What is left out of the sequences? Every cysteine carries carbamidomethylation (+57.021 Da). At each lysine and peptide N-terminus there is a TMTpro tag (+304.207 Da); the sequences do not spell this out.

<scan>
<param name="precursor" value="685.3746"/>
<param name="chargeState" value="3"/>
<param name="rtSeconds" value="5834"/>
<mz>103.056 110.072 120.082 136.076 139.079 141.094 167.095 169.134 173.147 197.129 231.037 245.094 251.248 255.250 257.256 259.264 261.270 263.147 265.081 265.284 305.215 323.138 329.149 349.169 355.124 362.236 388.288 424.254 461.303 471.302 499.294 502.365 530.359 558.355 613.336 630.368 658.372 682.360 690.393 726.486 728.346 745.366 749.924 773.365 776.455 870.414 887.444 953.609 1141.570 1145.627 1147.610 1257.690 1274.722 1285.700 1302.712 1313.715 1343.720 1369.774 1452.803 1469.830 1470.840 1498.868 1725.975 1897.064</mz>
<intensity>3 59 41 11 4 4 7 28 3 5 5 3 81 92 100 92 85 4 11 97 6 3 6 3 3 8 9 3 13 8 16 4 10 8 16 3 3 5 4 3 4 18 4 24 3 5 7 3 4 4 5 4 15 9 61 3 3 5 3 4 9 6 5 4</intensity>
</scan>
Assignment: GHNCPKPVLNFY, high
Molecular formula: C82[13C]14H146N20[15N]4O23S
Monoisotopic mass: 2053.1064 Da
Precursor mass error: -2.2 ppm
Share of listed intensity explained: 28%
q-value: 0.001
Protein: Probable ATP-dependent RNA helicase DDX5 (Ddx5, G3HCT4)
Location: 86-97
Protein's organism: Cricetulus griseus
Observed mass: 2053.102 Da
Specificity: one end was not made by the enzyme
Residues whose order the peaks leave open: P7-V8, L9-N10, F11-Y12
Peak identities: 110.072: imm(H) | 120.082: imm(F) | 136.076: imm(Y) | 305.215: cleaved tag | 329.149: y(2) | 362.236: b(1) | 424.254: internal PVLN | 471.302: a(2) | 499.294: b(2) | 613.336: b(3) | 690.393: internal CPK | 726.486: internal PKPV | 749.924: b(8)++ | 773.365: b(4) | 870.414: b(5) | 953.609: internal PKPVLN | 1274.722: a(6) | 1285.700: b(6)-NH3 | 1302.712: b(6) | 1725.975: b(10)

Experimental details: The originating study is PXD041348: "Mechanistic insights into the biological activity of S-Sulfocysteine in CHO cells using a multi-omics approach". The sample was sourced from Cricetulus griseus. Proteolysis was carried out with trypsin. The instrument in this experiment was timsTOF Pro.